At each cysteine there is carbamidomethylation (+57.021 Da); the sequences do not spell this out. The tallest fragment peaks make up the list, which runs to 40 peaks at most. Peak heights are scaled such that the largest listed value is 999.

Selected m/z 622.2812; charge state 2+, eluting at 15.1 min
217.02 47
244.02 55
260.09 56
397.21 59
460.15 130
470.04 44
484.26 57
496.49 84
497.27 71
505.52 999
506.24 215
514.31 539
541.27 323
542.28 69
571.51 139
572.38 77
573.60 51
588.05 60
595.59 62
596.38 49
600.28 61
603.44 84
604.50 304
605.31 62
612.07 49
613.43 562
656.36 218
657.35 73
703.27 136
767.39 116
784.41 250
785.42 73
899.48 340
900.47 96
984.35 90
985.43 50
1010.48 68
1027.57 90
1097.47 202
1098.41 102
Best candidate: TDQDQDGSHIK - 99%
Formula: C49H78N16O22
Precursor error: +0.2 ppm
Matched intensity: 60%
Bonds covered: 9 of 10
Observed mass: 1242.548 Da
Specificity: one end was not made by the enzyme
Order not fixed by the main ion series: T1-D2
Fragment ions: 613.43 prec-H2O^2+ | 514.31 y9^2+ | 899.48 y8 | 541.27 y5 | 784.41 y7 | 656.36 y6 | 1097.47 b10 | 703.27 b6 | 460.15 b4 | 767.39 y7-NH3 | 1098.41 b10 isotope | 900.47 y8 isotope | 1027.57 y9 | 984.35 b9 | 657.35 y6 isotope | 785.42 y7 isotope | 542.28 y5 isotope | 1010.48 y9-NH3 | 397.21 y3 | 484.26 y4 | 260.09 y2 | 985.43 b9 isotope | 217.02 b2

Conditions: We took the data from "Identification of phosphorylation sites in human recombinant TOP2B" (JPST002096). Sample origin: Homo sapiens. Conditions of this sample: strain: HEK293 (protein source); material: recombinant deubiquitinated TOP2B protein, gel band; treatment: ERK2 kinase; method: nano C18 LC-MS/MS, LTQ-Orbitrap Velos Pro, CID top-10. The proteins were cleaved with trypsin. MS2 fragmentation method: CID. Low-resolution MS/MS; allow 0.5 m/z on fragment masses.